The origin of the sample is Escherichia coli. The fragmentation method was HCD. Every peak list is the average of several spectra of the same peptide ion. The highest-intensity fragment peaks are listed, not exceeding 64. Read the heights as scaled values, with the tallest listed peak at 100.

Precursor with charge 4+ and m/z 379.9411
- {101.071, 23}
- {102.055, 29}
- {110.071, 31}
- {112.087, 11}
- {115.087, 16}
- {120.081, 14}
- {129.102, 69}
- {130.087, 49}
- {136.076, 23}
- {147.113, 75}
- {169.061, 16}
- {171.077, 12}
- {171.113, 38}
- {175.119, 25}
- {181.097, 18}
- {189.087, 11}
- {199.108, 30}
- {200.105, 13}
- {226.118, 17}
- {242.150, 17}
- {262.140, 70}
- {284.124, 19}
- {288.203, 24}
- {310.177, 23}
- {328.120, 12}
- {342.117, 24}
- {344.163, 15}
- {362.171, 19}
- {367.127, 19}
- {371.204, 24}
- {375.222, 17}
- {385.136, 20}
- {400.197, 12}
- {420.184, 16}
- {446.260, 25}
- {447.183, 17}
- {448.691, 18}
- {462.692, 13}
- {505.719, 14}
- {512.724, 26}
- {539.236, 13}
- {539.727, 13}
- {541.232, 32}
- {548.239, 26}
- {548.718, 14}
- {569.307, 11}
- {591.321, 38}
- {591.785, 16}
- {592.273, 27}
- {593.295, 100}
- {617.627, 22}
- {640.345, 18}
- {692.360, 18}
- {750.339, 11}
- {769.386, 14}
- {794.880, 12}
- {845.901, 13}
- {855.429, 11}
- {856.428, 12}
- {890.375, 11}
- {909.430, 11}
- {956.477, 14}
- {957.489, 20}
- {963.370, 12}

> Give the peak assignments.
- 147.113: y1 +K
- 262.140: y2 +D
- 375.222: y3 +L
- 446.260: y4 +A
- 371.204: b3 +VDR
- 569.307: b5 +PT
- 640.345: b6 +A
- 769.386: b7 +E
- 129.102: y1-H2O
- 130.087: y1-NH3
- 226.118: b4-NH3 2+
- 102.055: Imm-E
- 112.087: Imm-R-NH3

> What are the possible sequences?
VDRPTAEC[Carbamidomethyl]AAALDK
Reliability: high
Other possibilities: none